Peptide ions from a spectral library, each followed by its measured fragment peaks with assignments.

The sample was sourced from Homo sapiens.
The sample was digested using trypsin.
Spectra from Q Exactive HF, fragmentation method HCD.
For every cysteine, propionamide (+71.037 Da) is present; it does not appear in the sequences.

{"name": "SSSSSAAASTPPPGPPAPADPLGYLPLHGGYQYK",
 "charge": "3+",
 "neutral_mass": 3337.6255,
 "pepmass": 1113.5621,
 "productMz": [244.093, 315.130, 349.189, 386.166, 420.222, 453.173, 455.188, 457.204, 471.181, 473.197, 475.213, 489.195, 507.203, 517.284, 524.209, 526.222, 542.220, 544.231, 549.266, 550.259, 560.229, 562.242, 578.238, 595.242, 613.256, 614.338, 631.267, 649.277, 658.317, 659.249, 703.345, 715.341, 718.299, 730.296, 731.284, 748.303, 782.407, 783.313, 800.395, 801.345, 802.321, 803.436, 803.926, 819.344, 834.769, 835.100, 837.358, 852.401, 897.446, 916.420, 944.987, 945.481, 998.493, 1029.523, 1045.526, 1062.537, 1077.556, 1097.057, 1097.558, 1105.545, 1106.065, 1154.602, 1156.064, 1164.614, 1175.623, 1178.590, 1188.093, 1203.127, 1203.621, 1238.607, 1242.646, 1243.129, 1251.643, 1252.146, 1253.630, 1302.179, 1302.669, 1327.664, 1338.673, 1343.700, 1345.690, 1381.699, 1382.218, 1395.710, 1417.223, 1440.753, 1442.730, 1588.828, 1605.848, 1651.875, 1787.965, 1788.944, 1835.953, 1888.974, 1890.937, 2057.053, 2154.124, 2308.195, 2309.188, 2406.243],
 "I": [2, 2, 3, 2, 2, 2, 2, 2, 4, 2, 2, 3, 3, 2, 2, 2, 5, 2, 5, 2, 5, 2, 4, 2, 6, 6, 6, 4, 2, 2, 4, 10, 2, 2, 3, 3, 2, 2, 9, 6, 3, 4, 4, 5, 2, 4, 2, 7, 26, 2, 2, 4, 2, 2, 2, 23, 8, 2, 4, 2, 3, 10, 3, 2, 5, 2, 2, 20, 33, 3, 2, 4, 54, 100, 5, 2, 4, 2, 2, 2, 2, 2, 2, 5, 2, 5, 2, 2, 33, 2, 3, 3, 8, 6, 3, 2, 2, 4, 7, 2],
 "ion": ["b3-18", "", "internal-PPPG", "", "y3-18", "", "", "", "", "", "", "b6-18", "b6", "", "", "", "", "", "internal-PPAPAD", "", "b7-18", "", "b7", "", "", "", "b8-18", "b8", "y5", "", "", "y6", "b9-18", "", "", "", "", "", "", "", "", "y14^2+", "", "b10-18", "", "", "b10", "y7", "", "", "y17^2+", "y17^2+ isotope", "", "", "y9-17", "y9", "y20^2+", "y21-18^2+", "y21-17^2+", "", "y21^2+", "y22^2+", "", "", "y10", "", "", "y23^2+", "y23^2+ isotope", "", "y24-18^2+", "y24-17^2+", "y24^2+", "y24^2+ isotope", "", "y25^2+", "y25^2+ isotope", "", "y11", "", "y26^2+", "", "", "y12", "", "", "", "y14-17", "y14", "", "", "", "", "y17", "", "y19", "y20", "y22", "y22 isotope", ""]}
Estimated probability: 0.90

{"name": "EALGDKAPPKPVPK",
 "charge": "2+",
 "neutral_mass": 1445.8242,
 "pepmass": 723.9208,
 "productMz": [110.072, 120.082, 129.102, 130.086, 136.076, 147.113, 159.113, 175.119, 187.108, 201.087, 203.102, 226.155, 231.098, 244.166, 248.161, 286.142, 305.182, 316.153, 323.210, 378.169, 391.201, 434.227, 440.290, 479.183, 519.332, 567.334, 591.804, 602.320, 614.317, 623.880, 639.356, 647.330, 647.587, 657.368, 659.376, 660.360, 667.343, 667.828, 671.338, 685.353, 691.357, 691.611, 700.857, 701.363, 701.616, 703.360, 705.358, 705.868, 706.363, 707.608, 707.856, 711.871, 712.115, 712.362, 714.353, 714.925, 718.877, 719.126, 719.371, 719.610, 733.712, 734.386, 739.047, 739.381, 739.725, 740.406, 743.046, 748.382, 748.713, 749.047, 762.489, 804.415, 827.431, 832.430, 833.538, 838.434, 847.433, 847.750, 848.104, 854.449, 854.940, 866.760, 885.447, 886.117, 890.512, 894.455, 914.470, 934.146, 934.476, 949.483, 961.634, 1029.501, 1130.544, 1131.569, 1133.681, 1137.549, 1185.691, 1197.578, 1203.679, 1259.589],
 "I": [16, 8, 52, 16, 10, 33, 29, 20, 18, 17, 10, 17, 11, 91, 12, 6, 18, 7, 15, 7, 7, 9, 15, 8, 23, 6, 32, 21, 8, 8, 7, 12, 7, 13, 25, 9, 21, 7, 7, 35, 15, 8, 8, 11, 6, 10, 12, 9, 44, 21, 23, 45, 100, 85, 12, 29, 18, 27, 33, 15, 8, 6, 11, 13, 6, 9, 7, 34, 41, 25, 65, 7, 10, 8, 22, 8, 9, 12, 9, 11, 10, 10, 6, 8, 8, 7, 14, 7, 9, 11, 9, 14, 13, 8, 12, 10, 7, 10, 38, 11],
 "ion": ["", "", "y1-18", "y1-17", "", "y1", "", "", "", "b2", "", "y2-18", "", "y2", "", "internal-LGD", "", "", "internal-PPK", "", "", "", "y4", "", "internal-PPKPV", "y11^2+", "", "", "b6", "y12^2+", "", "", "", "", "", "", "b7-18", "", "", "b7", "", "", "", "", "", "", "", "", "", "", "", "", "", "", "", "precursor-18^2+", "", "", "", "", "", "", "", "", "", "", "", "", "", "", "y7", "", "", "", "y8", "", "", "", "", "", "", "", "", "", "", "", "", "", "", "", "y9", "", "", "", "y11", "", "", "", "b12", ""]}
Estimated probability: 0.99

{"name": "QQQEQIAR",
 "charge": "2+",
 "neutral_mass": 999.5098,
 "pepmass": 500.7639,
 "productMz": [70.066, 72.081, 73.922, 84.045, 84.082, 86.097, 93.671, 101.072, 101.107, 102.055, 104.053, 110.072, 112.087, 115.088, 117.330, 117.480, 120.081, 128.082, 129.066, 129.102, 130.087, 136.076, 140.083, 141.023, 146.093, 147.113, 157.061, 157.108, 158.092, 167.081, 172.109, 175.072, 175.119, 195.077, 199.179, 203.067, 205.466, 211.119, 212.103, 222.086, 223.072, 225.173, 226.155, 229.131, 237.125, 239.114, 240.098, 240.128, 240.132, 241.081, 244.166, 246.157, 246.182, 255.145, 257.127, 258.110, 258.143, 270.192, 272.172, 273.135, 275.174, 303.395, 338.187, 351.132, 359.240, 363.700, 366.174, 368.159, 369.142, 369.227, 409.219, 419.192, 428.227, 470.278, 480.177, 483.245, 487.300, 491.759, 497.204, 524.248, 565.351, 571.218, 598.335, 616.343, 631.244, 649.372, 666.397, 699.311, 709.373, 718.305, 727.376, 731.336, 736.322, 744.402, 808.383, 837.370, 844.418, 862.375],
 "I": [25, 8, 3, 25, 29, 22, 3, 32, 3, 4, 15, 22, 9, 4, 3, 3, 3, 6, 15, 34, 12, 27, 3, 3, 8, 22, 8, 3, 6, 4, 3, 8, 41, 6, 3, 12, 15, 9, 11, 3, 6, 4, 4, 6, 4, 15, 34, 4, 3, 4, 18, 31, 6, 6, 8, 7, 5, 4, 5, 5, 4, 5, 4, 9, 22, 10, 5, 13, 6, 8, 4, 4, 4, 3, 4, 22, 28, 100, 6, 5, 4, 3, 5, 36, 6, 4, 6, 4, 4, 4, 15, 8, 7, 44, 4, 9, 4, 6],
 "ion": ["", "", "", "immonium E-18", "", "immonium L/I", "", "a1", "", "immonium E", "", "", "immonium R-17", "", "", "", "", "", "", "", "", "", "", "", "", "", "", "y1-18", "y1-17", "", "", "", "y1", "", "", "", "", "", "", "", "", "", "", "a2", "", "b2-18", "b2-17", "", "", "", "", "y2", "", "", "b2", "internal-QE", "", "", "", "", "", "", "", "", "y3", "y6-18^2+", "", "b3-17", "", "", "", "", "", "y4-17", "", "", "y4", "precursor-18^2+", "b4-17", "", "", "", "y5-18", "y5", "", "", "", "", "", "", "y6-17", "", "", "y6", "", "", "", ""]}
Estimated probability: 0.99